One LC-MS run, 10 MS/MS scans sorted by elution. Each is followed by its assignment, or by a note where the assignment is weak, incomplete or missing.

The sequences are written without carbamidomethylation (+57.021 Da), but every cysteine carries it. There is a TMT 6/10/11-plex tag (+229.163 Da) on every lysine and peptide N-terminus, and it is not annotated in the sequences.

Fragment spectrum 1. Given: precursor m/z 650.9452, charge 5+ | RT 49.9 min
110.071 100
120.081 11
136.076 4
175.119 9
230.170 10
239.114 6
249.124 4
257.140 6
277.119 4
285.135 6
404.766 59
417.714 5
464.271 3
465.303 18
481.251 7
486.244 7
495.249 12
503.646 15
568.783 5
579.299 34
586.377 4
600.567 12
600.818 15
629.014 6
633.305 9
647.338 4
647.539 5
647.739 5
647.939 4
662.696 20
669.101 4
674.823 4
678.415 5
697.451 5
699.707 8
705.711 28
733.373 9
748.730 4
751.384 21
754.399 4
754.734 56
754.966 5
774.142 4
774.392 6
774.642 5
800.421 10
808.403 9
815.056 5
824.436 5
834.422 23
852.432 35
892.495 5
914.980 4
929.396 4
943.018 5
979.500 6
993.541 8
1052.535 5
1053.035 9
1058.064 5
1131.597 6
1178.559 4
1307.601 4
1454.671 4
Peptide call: AYDATTHFETTCDDIKDIYKR (prob. 99%)
Chemical formula: C135[13C]12H227N32[15N]3O45S; Order not fixed by the main ion series: A1-Y2, A4-T5, C12-D13, I15-D17, I18-K20
Peak identities: 175.12 is y1 +R; 404.77 is y4^2 +IYK; 697.45 is y7^2 +IKD; 465.30 is y7^3; 754.97 is y8^2 +D; 503.65 is y8^3; 892.50 is y10^2 +CD; 943.02 is y11^2 +T; 629.01 is y11^3; 993.54 is y12^2 +T; 662.70 is y12^3; 1058.06 is y13^2 +E; 705.71 is y13^3; 1131.60 is y14^2 +F; 754.73 is y14^3; 800.42 is y15^3 +H; 464.27 is b2 +AY; 579.30 is b3 +D; 751.38 is b5 +AT; 852.43 is b6 +T; 495.25 is b7^2 +H; 568.78 is b8^2 +F; 633.31 is b9^2 +E; 929.40 is b14^2; 815.06 is b17^3 +IKD; 678.42 is y3-17; 733.37 is b5-18; 834.42 is b6-18; 486.24 is b7-18^2; 674.82 is b10-18^2; 824.44 is a6; 647.34 is prec-18^5; 647.54 is prec-17^5; 239.11 is int. TH; 249.12 is int. FE-28; 257.14 is int. HF-28; 277.12 is int. FE; 285.14 is int. HF; 586.38 is int. DIK; 110.07 is imm H; 120.08 is imm F; 136.08 is imm Y; 230.17 is cleaved tag; 647.74 is prec-17^5 M+1; 647.94 is prec-17^5 M+2

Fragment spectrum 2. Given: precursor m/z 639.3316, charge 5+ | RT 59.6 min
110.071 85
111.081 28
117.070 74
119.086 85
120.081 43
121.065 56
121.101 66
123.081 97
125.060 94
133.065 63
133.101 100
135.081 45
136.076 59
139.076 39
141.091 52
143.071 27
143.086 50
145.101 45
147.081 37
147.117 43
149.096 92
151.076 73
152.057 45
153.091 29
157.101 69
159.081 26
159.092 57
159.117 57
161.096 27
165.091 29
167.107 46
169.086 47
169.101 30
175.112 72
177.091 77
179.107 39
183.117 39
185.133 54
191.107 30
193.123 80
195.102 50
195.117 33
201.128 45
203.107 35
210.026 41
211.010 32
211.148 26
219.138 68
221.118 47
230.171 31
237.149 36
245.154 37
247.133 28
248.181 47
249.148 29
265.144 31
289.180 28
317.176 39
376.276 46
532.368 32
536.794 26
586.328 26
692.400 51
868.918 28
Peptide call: TGFHFCGGSLISENWVVTAAHCGVK (prob. 90%)
Chemical formula: C137[13C]8H220N36[15N]2O39S2; Order not fixed by the main ion series: T1-N14, W15-V16, T18-H21, G23-V24
Peak identities: 376.28 is y1 +K; 532.37 is y3 +GV; 692.40 is y4 +C; 536.79 is y8^2; 586.33 is y9^2 +V; 868.92 is b14^2; 110.07 is imm H; 120.08 is imm F; 159.09 is imm W; 230.17 is cleaved tag

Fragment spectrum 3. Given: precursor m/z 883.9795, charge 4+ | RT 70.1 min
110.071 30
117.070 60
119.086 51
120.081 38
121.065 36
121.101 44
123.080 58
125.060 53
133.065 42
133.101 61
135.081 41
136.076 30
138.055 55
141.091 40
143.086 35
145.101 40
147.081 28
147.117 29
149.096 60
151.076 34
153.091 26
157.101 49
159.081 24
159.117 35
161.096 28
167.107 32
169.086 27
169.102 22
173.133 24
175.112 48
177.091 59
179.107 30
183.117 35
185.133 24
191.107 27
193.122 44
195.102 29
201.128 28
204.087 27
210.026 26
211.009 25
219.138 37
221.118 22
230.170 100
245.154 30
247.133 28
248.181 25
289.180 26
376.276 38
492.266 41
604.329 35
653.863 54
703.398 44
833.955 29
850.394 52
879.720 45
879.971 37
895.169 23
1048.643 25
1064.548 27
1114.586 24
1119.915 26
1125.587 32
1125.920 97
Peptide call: FDGWDKVVFNTMQSGQWGKEEK (prob. 90%)
Chemical formula: C150[13C]16H250N34[15N]4O44S; Order not fixed by the main ion series: F1-D2, G3-D5, F9-N10, T11-W17, G18-E21
Peak identities: 376.28 is y1 +K; 1048.64 is y5; 1064.55 is y14^2; 895.17 is y17^3 +KVV; 492.27 is b2 +FD; 850.39 is b5 +GWD; 604.33 is b6^2 +K; 653.86 is b7^2 +V; 703.40 is b8^2 +V; 833.96 is b10^2 +FN; 879.72 is prec-17^4; 120.08 is imm F; 230.17 is cleaved tag; 879.97 is prec-17^4 M+1

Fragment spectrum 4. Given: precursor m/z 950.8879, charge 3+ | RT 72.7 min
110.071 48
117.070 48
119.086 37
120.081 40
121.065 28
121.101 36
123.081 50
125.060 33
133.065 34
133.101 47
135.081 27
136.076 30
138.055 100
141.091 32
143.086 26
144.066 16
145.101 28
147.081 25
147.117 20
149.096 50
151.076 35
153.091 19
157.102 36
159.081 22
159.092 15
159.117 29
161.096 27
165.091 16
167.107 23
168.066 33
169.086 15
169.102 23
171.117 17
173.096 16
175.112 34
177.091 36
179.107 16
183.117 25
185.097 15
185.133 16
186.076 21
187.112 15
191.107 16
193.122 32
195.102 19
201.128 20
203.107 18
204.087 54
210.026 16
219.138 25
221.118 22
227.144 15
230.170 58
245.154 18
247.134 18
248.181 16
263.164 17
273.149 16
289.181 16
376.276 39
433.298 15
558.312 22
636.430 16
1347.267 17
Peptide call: VNDTIQIDLETGKITDFIK (prob. 60%)
Peak identities: 376.28 is y1 +K; 636.43 is y3 +FI; 558.31 is b3 +VND; 120.08 is imm F; 230.17 is cleaved tag

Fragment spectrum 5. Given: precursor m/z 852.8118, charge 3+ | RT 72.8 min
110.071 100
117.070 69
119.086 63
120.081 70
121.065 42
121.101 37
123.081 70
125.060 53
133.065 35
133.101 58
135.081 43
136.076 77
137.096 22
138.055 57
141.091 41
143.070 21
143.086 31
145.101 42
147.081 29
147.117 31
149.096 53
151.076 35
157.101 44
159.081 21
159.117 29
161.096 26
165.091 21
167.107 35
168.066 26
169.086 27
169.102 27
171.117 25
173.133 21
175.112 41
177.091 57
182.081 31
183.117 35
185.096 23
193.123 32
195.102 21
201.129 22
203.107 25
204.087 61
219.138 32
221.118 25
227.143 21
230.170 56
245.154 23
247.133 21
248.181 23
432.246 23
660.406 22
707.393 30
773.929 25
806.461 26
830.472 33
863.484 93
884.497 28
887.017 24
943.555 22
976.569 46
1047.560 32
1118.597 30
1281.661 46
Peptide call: QVSYVGLVTVYAYSHSVSLVR (prob. 90%)
Chemical formula: C115[13C]4H187N28[15N]O33; Order not fixed by the main ion series: Q1-Y4, V8-V10, S14-H15, S16-R21
Peak identities: 660.41 is y6; 884.50 is y8 +SH; 1047.56 is y9 +Y; 1118.60 is y10 +A; 1281.66 is y11 +Y; 707.39 is b4; 806.46 is b5 +V; 863.48 is b6 +G; 976.57 is b7 +L; 110.07 is imm H; 136.08 is imm Y; 230.17 is cleaved tag

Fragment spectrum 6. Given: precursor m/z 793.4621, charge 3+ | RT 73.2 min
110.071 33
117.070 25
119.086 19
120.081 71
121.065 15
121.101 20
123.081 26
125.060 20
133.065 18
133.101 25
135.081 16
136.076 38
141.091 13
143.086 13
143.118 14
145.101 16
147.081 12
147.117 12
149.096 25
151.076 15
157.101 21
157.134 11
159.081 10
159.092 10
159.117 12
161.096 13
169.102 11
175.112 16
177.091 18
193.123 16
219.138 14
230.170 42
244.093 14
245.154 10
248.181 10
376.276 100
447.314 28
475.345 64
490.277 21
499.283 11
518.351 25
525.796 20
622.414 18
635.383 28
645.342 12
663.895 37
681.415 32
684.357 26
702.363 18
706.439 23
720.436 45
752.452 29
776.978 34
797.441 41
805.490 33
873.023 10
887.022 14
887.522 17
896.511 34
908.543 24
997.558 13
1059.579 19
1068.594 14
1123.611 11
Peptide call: GFSYLVTATTTVGVAYAAK (prob. 99%)
Chemical formula: C105[13C]8H178N22[15N]2O31; Order not fixed by the main ion series: G1-Y4, T9-V12, G13-V14
Peak identities: 376.28 is y1 +K; 447.31 is y2 +A; 518.35 is y3 +A; 681.42 is y4 +Y; 752.45 is y5 +A; 908.54 is y7 +GV; 684.36 is b4; 797.44 is b5 +L; 896.51 is b6 +V; 997.56 is b7 +T; 1068.59 is b8 +A; 120.08 is imm F; 136.08 is imm Y; 230.17 is cleaved tag

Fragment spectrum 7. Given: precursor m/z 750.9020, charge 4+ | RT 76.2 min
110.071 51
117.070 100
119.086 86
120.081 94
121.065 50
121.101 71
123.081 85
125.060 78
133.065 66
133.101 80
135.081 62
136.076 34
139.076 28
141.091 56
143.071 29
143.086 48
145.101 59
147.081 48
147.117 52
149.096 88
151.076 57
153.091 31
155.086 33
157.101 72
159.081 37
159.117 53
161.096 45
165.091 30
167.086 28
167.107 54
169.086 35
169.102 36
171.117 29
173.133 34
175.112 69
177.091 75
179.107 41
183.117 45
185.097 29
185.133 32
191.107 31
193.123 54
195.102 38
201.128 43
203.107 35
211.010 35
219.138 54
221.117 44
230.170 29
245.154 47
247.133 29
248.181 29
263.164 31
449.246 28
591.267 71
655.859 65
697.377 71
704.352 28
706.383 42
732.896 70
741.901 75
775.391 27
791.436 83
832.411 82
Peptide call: IVGCTHITAQTAVLMETLGALGAQCR (prob. 90%)
Chemical formula: C124[13C]4H219N36[15N]O39S3; Order not fixed by the main ion series: I1-H6, I7-Q10, L14-L18, G22-R26
Peak identities: 591.27 is y5; 704.35 is y6 +L; 775.39 is y7 +A; 832.41 is y8 +G; 449.25 is b6^2; 655.86 is b10^2; 706.38 is b11^2 +T; 741.90 is b12^2 +A; 791.44 is b13^2 +V; 697.38 is b11-18^2; 732.90 is b12-18^2; 110.07 is imm H; 230.17 is cleaved tag

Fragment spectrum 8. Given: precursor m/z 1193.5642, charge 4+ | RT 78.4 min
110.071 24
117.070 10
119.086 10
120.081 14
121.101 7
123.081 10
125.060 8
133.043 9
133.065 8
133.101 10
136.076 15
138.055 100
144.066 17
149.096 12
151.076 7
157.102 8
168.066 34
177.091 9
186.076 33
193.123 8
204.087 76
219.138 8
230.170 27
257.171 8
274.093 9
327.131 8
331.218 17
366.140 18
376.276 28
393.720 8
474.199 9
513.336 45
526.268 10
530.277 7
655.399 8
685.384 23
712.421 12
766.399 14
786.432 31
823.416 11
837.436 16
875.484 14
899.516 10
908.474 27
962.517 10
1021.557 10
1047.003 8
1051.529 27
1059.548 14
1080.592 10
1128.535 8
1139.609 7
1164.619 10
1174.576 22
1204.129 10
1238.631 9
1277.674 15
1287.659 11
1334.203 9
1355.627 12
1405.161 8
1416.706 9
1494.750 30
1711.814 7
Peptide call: TPNLGYSFETNSGNPFHYFSYGVACSEVEIDCLTGDHK (prob. 99%)
Chemical formula: C206[13C]8H310N50[15N]2O68S2; Order not fixed by the main ion series: P2-L4, F8-E9, T10-N14, P15-H17, F19-G22, A24-V28, G35-D36
Peak identities: 376.28 is y1 +K; 513.34 is y2 +H; 257.17 is y2^2; 685.38 is y4 +GD; 786.43 is y5 +T; 393.72 is y5^2; 899.52 is y6 +L; 1059.55 is y7 +C; 530.28 is y7^2; 1174.58 is y8 +D; 1287.66 is y9 +I; 1416.71 is y10 +E; 331.22 is b1 +T; 655.40 is b4 +PNL; 712.42 is b5 +G; 875.48 is b6 +Y; 962.52 is b7 +S; 1238.63 is b9 +FE; 1711.81 is b14; 1047.00 is b17^2 +PFH; 1128.54 is b18^2 +Y; 1355.63 is b22^2; 1405.16 is b23^2 +V; 110.07 is imm H; 120.08 is imm F; 133.04 is imm C(cam); 136.08 is imm Y; 230.17 is cleaved tag

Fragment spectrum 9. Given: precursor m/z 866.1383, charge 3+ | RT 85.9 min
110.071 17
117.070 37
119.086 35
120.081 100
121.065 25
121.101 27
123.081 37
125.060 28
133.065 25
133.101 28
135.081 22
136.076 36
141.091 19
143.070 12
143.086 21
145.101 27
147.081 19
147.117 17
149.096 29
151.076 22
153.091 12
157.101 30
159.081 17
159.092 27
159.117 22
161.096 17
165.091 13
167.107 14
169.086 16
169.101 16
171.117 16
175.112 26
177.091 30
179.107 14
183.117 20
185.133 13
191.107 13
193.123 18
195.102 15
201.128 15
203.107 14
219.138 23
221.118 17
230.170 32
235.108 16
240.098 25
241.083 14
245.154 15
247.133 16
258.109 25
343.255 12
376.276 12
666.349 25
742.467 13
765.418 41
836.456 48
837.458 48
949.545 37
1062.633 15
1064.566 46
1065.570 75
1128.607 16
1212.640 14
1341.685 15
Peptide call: IITGQEEGAYGWITINYLLGR (prob. 90%)
Chemical formula: C117[13C]4H187N28[15N]O34; Order not fixed by the main ion series: I2-Q5, E6-A9, Y10-W12, T14-R21
Peak identities: 949.55 is y8; 1062.63 is y9 +I; 343.26 is b1 +I; 742.47 is b5; 1128.61 is b9; 136.08 is imm Y; 159.09 is imm W; 230.17 is cleaved tag

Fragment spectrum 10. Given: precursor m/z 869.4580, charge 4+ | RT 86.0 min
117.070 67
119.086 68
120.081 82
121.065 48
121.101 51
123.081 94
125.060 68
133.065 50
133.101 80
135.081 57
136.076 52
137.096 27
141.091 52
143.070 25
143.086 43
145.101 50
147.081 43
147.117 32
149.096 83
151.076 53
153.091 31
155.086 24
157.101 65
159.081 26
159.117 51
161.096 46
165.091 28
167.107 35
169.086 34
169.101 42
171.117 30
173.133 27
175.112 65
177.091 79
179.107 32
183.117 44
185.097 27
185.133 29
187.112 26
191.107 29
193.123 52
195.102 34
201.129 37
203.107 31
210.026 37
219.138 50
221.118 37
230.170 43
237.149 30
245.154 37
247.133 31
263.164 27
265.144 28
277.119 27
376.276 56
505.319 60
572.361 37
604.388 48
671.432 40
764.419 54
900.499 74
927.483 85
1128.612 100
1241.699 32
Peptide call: AGLTVNDIDIFEINEAFASQAVYCVEK (prob. 90%)
Chemical formula: C150[13C]8H246N34[15N]2O49S; Order not fixed by the main ion series: A1-T4, N6-D7, I8-D9, F11-V22
Peak identities: 376.28 is y1 +K; 505.32 is y2 +E; 604.39 is y3 +V; 764.42 is y4 +C; 927.48 is y5 +Y; 572.36 is b4; 671.43 is b5 +V; 900.50 is b7 +ND; 1128.61 is b9 +ID; 1241.70 is b10 +I; 120.08 is imm F; 136.08 is imm Y; 230.17 is cleaved tag

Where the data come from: This one is from Mus musculus. This study builds a tissue-resolved N-glycoproteome and proteome atlas of adult male and female C57BL/6N mice across 19 tissues to find sex-linked glycosylation differences. For each tissue, digests from five male and five female mice plus a pooled reference were TMT11plex-labelled, then analysed as HILIC-enriched glycopeptide and unenriched peptide fractions. RIPA lysis, acetone precipitation, reduction/alkylation, trypsin digestion, TMT11plex labelling per tissue (5 male, 5 female, pooled reference), ZIC-HILIC glycopeptide enrichment; nanoLC on Aurora column, Orbitrap Exploris 240, positive DDA, stepped HCD for glycopeptides. Recorded for this sample: strain: C57BL/6N; material: small intestine; extract: glycopeptide enriched (ZIC-HILIC); sex: 5 male and 5 female mice plus pooled reference in one TMT set. The enzyme used for digestion was trypsin. Note that the data were acquired on Orbitrap Exploris 240 with HCD fragmentation.